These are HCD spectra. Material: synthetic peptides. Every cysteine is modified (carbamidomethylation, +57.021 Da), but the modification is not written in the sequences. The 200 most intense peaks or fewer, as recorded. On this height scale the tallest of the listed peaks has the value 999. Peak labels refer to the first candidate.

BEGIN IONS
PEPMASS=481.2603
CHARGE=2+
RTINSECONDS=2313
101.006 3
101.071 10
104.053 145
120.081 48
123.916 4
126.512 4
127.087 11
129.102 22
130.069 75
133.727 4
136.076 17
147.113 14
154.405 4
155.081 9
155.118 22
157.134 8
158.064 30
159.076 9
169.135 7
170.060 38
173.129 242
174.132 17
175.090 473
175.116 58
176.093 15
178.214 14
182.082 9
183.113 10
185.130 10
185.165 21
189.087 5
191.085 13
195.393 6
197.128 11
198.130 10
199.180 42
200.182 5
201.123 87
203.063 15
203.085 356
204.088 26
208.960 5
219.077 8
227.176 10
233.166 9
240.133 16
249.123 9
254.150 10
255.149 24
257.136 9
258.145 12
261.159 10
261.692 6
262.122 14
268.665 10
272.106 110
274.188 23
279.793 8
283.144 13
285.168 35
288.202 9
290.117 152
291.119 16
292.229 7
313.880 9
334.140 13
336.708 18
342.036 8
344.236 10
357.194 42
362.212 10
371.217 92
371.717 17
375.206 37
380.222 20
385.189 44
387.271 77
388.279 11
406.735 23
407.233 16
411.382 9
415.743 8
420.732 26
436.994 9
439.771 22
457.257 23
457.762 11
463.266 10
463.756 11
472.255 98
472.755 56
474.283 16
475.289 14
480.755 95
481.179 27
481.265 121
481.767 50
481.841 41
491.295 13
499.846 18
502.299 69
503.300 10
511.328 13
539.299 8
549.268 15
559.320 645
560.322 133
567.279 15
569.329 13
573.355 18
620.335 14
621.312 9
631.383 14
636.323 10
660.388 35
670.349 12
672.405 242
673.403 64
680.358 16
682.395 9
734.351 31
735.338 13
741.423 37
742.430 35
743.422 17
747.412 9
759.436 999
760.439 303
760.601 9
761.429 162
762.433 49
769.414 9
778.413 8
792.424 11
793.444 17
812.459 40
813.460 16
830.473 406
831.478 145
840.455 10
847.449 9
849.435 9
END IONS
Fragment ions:
175.116 → y1 +R
274.188 → y2 +V
387.271 → y3 +L
502.299 → y4 +D
559.320 → y5 +G
672.405 → y6 +L
336.708 → y6++
759.436 → y7 +S
380.222 → y7++
830.473 → y8 +A
415.743 → y8++
203.085 → b2 +MA
290.117 → b3 +S
741.423 → y7-H2O
371.217 → y7-H2O++
812.459 → y8-H2O
406.735 → y8-H2O++
272.106 → b3-H2O
385.189 → b4-H2O
175.090 → a2
262.122 → a3
472.255 → prec-H2O++
159.076 → int. AS
173.129 → int. SL-CO
183.113 → int. SL-H2O
201.123 → int. SL
240.133 → int. SLG-H2O
258.145 → int. SLG
104.053 → imm(M)
174.132 → int. SL-CO isotope
176.093 → a2 isotope
204.088 → b2 isotope
291.119 → b3 isotope
371.717 → y7-H2O++ isotope
407.233 → y8-H2O++ isotope
472.755 → prec-H2O++ isotope
503.300 → y4 isotope
560.322 → y5 isotope
673.403 → y6 isotope
742.430 → y7-H2O isotope
760.439 → y7 isotope
813.460 → y8-H2O isotope
831.478 → y8 isotope
Assignment: MASLGDLVR [99%]
Chemical formula: C40H72N12O13S; Monoisotopic mass: 960.5063 Da; Explained intensity: 74%; Residues whose order the peaks leave open: none